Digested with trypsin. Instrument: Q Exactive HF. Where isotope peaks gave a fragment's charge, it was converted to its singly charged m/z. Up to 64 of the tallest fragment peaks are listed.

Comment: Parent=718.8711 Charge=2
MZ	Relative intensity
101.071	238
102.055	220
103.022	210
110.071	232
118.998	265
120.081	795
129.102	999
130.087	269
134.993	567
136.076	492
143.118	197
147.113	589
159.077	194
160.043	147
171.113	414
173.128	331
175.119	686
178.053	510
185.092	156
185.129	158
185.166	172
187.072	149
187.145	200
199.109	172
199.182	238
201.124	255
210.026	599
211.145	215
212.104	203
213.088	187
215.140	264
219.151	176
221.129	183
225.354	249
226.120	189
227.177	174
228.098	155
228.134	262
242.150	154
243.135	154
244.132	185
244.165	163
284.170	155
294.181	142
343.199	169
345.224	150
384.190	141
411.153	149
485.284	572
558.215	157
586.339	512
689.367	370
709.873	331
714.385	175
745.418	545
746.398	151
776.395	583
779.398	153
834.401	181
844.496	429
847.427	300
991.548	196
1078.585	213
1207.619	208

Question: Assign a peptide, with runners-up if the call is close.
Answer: {"QTESFVEATVLGR": "firm"}

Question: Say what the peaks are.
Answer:
175.119 y1
345.224 y3
745.418 y7
844.496 y8
991.548 y9
1078.585 y10
1207.619 y11
212.104 b2-H2O
213.088 b2-NH3
101.071 a1
709.873 precursor-H2O 2+
102.055 E immonium
120.081 F immonium

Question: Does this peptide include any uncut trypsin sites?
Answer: None were missed.